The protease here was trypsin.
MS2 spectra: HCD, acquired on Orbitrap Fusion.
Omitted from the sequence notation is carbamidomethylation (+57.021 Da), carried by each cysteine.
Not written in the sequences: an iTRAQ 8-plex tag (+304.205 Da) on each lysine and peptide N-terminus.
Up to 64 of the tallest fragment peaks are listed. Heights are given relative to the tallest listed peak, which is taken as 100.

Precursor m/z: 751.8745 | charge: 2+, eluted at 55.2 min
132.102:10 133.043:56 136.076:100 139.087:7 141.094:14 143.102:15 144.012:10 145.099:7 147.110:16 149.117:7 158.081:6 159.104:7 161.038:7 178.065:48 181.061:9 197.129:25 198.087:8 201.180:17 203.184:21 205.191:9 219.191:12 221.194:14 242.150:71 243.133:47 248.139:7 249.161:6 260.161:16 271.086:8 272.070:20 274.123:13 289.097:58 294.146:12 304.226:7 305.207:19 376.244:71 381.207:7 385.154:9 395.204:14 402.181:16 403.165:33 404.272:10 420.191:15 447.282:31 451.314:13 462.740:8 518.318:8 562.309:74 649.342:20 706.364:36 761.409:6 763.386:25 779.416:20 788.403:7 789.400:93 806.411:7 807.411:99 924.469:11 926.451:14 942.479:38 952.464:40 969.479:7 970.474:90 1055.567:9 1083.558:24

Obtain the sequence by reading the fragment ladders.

The precursor appears at m/z 751.8745 with charge 2+; its neutral mass is 1501.734 Da.

Reading from the C-terminal end, the y series starts at water plus a proton (19.018):
y1 132.102: +113.084 = L/I
y2 260.161: +128.059 = Q
y3 420.191: +160.030 = C(+57.02)
Step from the final y ion to the whole peptide (MH+): 1082.55 = an unresolved gap

b series read N-terminus first; origin at a proton (1.007):
b1 376.244: +375.237 = A with the terminal +304.21
b2 447.282: +71.038 = A
b3 562.309: +115.027 = D
b4 649.342: +87.033 = S
b5 706.364: +57.022 = G
b6 807.411: +101.047 = T
b7 970.474: +163.063 = Y
b8 1083.558: +113.084 = L/I
(MH+ - H2O) less the final b ion: 401.17 = an unresolved gap

AADSGTYICQL is the matched peptide, and its calculated mass is 1501.739 Da. These steps cannot tell L from I.

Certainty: near certain
Fragment annotation:
132.102	y1+
133.043	imm(C(cam))
136.076	imm(Y)
242.150	y2-H2O+
243.133	y2-NH3+
260.161	y2+
274.123	internal IC
289.097	internal CQ
376.244	b1+
402.181	y3-H2O+
403.165	y3-NH3+
420.191	y3+
447.282	b2+
562.309	b3+
649.342	b4+
706.364	b5+
779.416	a6+
789.400	b6-H2O+
807.411	b6+
942.479	a7+
952.464	b7-H2O+
970.474	b7+
1055.567	a8+
1083.558	b8+